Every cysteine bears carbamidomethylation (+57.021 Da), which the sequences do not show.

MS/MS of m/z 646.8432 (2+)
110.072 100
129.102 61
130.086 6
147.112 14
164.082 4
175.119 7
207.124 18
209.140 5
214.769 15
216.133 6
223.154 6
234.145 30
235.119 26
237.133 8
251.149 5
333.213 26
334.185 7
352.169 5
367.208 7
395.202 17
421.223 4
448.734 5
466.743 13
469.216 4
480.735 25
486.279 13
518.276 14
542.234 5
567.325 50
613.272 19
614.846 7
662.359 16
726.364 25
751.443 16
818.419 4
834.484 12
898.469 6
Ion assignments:
y1 +K 147.11
y2 +S 234.15
y3 +V 333.21
y5 +PH 567.33
y7 +AI 751.44
y8 +M[Oxidation] 898.47
y9^2 +H 518.28
b4 395.20
b5 +M[Oxidation] 542.23
b6 +A 613.27
b7 +I 726.36
b9^2 +PH 480.74
y1-H2O 129.10
y1-NH3 130.09
y2-H2O 216.13
y8-CH4SO 834.48
b7-CH4SO 662.36
a4 367.21
parent-CH4SO^2 614.85
int. PH-CO 207.12
int. VH-CO 209.14
int. PH 235.12
int. VH 237.13
int. PHV 334.19
H immonium 110.07
Rank 1: ASVHM[Oxidation]AIPHVSK (confidence 0.99)
PTMs: oxidation on M5; Formula: C56H93N17O16S; Calculated mass: 1291.6707 Da; Cleavages seen: 8 of 11; Protein's organism: Dreissena polymorpha; Precursor neutral mass: 1291.672 Da; Stretches of unproven order: A1-V3, P8-H9

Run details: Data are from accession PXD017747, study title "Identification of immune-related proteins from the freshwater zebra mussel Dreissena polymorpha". This one is from Dreissena polymorpha. Proteolysis was carried out with trypsin. Note that the instrument was Q Exactive HF.